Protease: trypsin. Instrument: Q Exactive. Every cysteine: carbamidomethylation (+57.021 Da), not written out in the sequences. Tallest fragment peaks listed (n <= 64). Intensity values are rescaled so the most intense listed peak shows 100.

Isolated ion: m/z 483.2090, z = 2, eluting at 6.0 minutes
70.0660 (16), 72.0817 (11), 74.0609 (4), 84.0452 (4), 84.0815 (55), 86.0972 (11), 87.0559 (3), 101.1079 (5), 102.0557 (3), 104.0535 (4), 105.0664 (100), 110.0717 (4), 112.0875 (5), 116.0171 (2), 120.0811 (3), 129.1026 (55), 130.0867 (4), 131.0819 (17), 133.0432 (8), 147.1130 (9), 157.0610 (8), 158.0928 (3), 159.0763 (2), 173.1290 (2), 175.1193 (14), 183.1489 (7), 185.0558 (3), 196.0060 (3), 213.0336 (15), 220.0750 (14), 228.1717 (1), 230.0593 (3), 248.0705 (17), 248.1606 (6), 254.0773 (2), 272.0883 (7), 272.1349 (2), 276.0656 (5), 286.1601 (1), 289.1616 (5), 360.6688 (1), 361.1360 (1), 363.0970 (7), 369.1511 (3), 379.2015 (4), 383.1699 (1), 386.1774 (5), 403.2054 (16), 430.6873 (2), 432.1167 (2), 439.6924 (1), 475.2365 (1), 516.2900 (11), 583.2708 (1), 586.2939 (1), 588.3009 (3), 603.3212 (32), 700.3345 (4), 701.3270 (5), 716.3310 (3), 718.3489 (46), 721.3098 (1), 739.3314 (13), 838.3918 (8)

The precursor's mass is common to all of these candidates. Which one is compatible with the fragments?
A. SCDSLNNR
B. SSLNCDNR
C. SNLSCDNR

A. Ion matches (b and y): 9 for A, 3 for B and 3 for C.

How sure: 99%
Explained peaks:
86.10  immonium L/I
87.06  immonium N
112.09  immonium R-NH3
133.04  immonium C(cam)
158.09  y1-NH3+
175.12  y1+
220.08  a2+
230.06  b2-H2O+
248.07  b2+
272.13  y2-NH3+
289.16  y2+
363.10  b3+
386.18  y3-NH3+
403.21  y3+
430.69  y7-H2O++
432.12  b4-H2O+
439.69  y7++
516.29  y4+
586.29  y5-NH3+
603.32  y5+
700.33  y6-H2O+
701.33  y6-NH3+
718.35  y6+